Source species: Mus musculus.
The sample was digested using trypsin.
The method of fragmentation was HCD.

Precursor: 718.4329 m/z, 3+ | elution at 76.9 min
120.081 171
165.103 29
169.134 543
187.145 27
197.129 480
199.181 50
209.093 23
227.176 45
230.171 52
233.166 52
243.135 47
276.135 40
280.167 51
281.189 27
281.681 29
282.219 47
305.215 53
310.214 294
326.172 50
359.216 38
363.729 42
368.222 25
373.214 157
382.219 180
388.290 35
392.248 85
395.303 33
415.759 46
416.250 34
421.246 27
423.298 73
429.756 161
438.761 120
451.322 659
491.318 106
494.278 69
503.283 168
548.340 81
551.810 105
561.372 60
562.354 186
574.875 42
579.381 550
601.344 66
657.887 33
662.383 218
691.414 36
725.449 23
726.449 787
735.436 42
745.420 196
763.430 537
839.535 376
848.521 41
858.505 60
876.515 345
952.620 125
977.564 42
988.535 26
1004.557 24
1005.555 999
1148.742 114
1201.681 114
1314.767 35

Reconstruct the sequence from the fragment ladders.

Precursor at m/z 718.4329 and 3+, hence neutral mass 2152.277 Da.

y series, reading in from the C-terminus, initial value water plus a proton (19.018):
y1 451.322: +432.304 = K(+304.21)
y2 579.381: +128.059 = Q
y3 726.449: +147.068 = F
y4 839.535: +113.086 = L/I
y5 952.620: +113.085 = L/I
y7 1148.742: +196.122 = tentatively P + V, order unknown
Remaining mass between the last y ion and MH+: 1004.54 = a gap (residues unknown)

Here is the b series, read from the N-terminus and starting from a proton (1.007):
b1 392.248: +391.241 = S with the terminal +304.21
b2 491.318: +99.070 = V
b3 548.340: +57.022 = G
b4 662.383: +114.043 = N
b5 763.430: +101.047 = T
b6 876.515: +113.085 = L/I
b7 1005.555: +129.040 = E
b9 1201.681: +196.126 = tentatively P + V, order unknown
b10 1314.767: +113.086 = L/I

Partial sequence: (tmtpro)-SVGNTLE[196.126 Da]LLFQK(tmtpro). Leu and Ile weigh the same, so both are written L.

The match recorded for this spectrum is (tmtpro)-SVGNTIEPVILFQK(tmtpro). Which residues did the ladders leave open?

- PV: calculated 196.121, observed 196.126
The whole peptide comes to 2152.275 Da, against 2152.277 measured.

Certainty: near certain
Marked peaks: 120.081: imm(F), 169.134: internal PV-CO, 197.129: internal PV, 199.181: internal IL-CO, 227.176: internal IL, 243.135: internal IE, 276.135: internal FQ, 281.681: y2-NH3^2, 305.215: whole tag, 310.214: internal PVI, 326.172: internal EPV, 363.729: y3^2, 392.248: b1, 423.298: internal PVIL, 451.322: y1, 491.318: b2, 548.340: b3, 561.372: y2-H2O, 562.354: y2-NH3, 574.875: y7^2, 579.381: y2, 662.383: b4, 726.449: y3, 735.436: a5, 745.420: b5-H2O, 763.430: b5, 839.535: y4, 848.521: a6, 858.505: b6-H2O, 876.515: b6, 952.620: y5, 977.564: a7, 988.535: b7-NH3, 1005.555: b7, 1148.742: y7, 1201.681: b9, 1314.767: b10